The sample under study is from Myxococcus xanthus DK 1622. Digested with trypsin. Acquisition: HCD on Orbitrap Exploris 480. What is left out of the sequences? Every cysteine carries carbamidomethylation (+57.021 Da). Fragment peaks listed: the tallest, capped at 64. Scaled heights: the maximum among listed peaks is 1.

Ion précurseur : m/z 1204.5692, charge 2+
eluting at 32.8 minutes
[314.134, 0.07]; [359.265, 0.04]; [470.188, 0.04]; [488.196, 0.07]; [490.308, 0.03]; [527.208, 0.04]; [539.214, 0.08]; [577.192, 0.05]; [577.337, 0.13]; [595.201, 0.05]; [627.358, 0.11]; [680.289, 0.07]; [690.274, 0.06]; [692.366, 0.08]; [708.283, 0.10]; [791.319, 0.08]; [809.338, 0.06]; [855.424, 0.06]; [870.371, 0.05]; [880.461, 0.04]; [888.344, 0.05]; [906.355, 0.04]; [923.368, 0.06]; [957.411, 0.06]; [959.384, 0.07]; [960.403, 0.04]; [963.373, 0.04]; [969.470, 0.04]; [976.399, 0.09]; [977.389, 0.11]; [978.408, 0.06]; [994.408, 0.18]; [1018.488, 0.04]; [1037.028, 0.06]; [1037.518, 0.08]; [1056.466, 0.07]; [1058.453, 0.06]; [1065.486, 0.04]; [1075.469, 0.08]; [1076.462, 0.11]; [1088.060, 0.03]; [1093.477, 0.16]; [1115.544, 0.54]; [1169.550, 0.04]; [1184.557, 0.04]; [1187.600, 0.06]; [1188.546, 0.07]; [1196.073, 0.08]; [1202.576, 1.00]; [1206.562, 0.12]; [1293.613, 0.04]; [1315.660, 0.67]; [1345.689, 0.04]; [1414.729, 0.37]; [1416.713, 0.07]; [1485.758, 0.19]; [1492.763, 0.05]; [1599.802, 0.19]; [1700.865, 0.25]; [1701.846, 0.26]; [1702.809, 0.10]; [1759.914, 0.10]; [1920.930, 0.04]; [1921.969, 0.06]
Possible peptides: {"LDGSN[+0.9840]GYTNAVISPYYDSMLVK": "fairly high"}
PTMs: deamidation on N5
Formula: C107H162N24O37S
Bond coverage: 14 of 21
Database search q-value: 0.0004
Source protein: Pyruvate carboxylase (pyc, Q1D5L2)
Location: 381-402
Species: Myxococcus xanthus
Observed mass: 2407.124 Da
Residues whose order the peaks leave open: L1-N5, G6-Y7, L20-K22
Assigned peaks: y3 (359.27), y4 (490.31), y5 (577.34), y6 (692.37), y7 (855.42), y8 (1018.49), y9 (1115.54), y10 (1202.58), y11 (1315.66), y12 (1414.73), y13 (1485.76), y14 (1599.80), y15 (1700.87), y17 (1920.93), b5 (488.20), b7 (708.28), b8 (809.34), b9 (923.37), b10 (994.41), b11 (1093.48), b12 (1206.56), y10-H2O (1184.56), b5-H2O (470.19), b6-H2O (527.21), b7-H2O (690.27), b8-H2O (791.32), b9-NH3 (906.36), b10-H2O (976.40), b10-NH3 (977.39), b11-H2O (1075.47), b11-NH3 (1076.46), b12-H2O (1188.55), a7 (680.29), a11 (1065.49), int. PYYD (539.21)